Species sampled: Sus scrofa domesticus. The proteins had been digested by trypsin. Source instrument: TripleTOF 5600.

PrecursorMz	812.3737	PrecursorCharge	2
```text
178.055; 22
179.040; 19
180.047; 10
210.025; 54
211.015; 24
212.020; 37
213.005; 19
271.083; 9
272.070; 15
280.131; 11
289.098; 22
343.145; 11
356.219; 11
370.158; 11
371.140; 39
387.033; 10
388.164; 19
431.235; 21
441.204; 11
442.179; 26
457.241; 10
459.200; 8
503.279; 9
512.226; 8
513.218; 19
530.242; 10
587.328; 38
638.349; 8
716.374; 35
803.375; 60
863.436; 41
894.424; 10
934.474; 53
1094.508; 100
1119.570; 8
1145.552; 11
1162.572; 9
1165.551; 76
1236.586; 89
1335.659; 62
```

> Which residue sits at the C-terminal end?
Arginine [R].

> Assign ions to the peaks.
431.235: y3 +QQR
587.328: y5 +GV
716.374: y6 +E
863.436: y7 +F
934.474: y8 +A
1094.508: y9 +C(cam)
1165.551: y10 +A
1236.586: y11 +A
1335.659: y12 +V
289.098: b2 +QC(cam)
388.164: b3 +V
459.200: b4 +A
530.242: b5 +A
271.083: b2-H2O
272.070: b2-NH3
370.158: b3-H2O
371.140: b3-NH3
442.179: b4-NH3
512.226: b5-H2O
513.218: b5-NH3
803.375: precursor-H2O++

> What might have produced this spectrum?
QC(cam)VAAC(cam)AFEGVQQR (0.99)

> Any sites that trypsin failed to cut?
No missed cleavages.

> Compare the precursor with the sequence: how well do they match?
By calculation the m/z is 812.3719, which means an error of +2.2 ppm.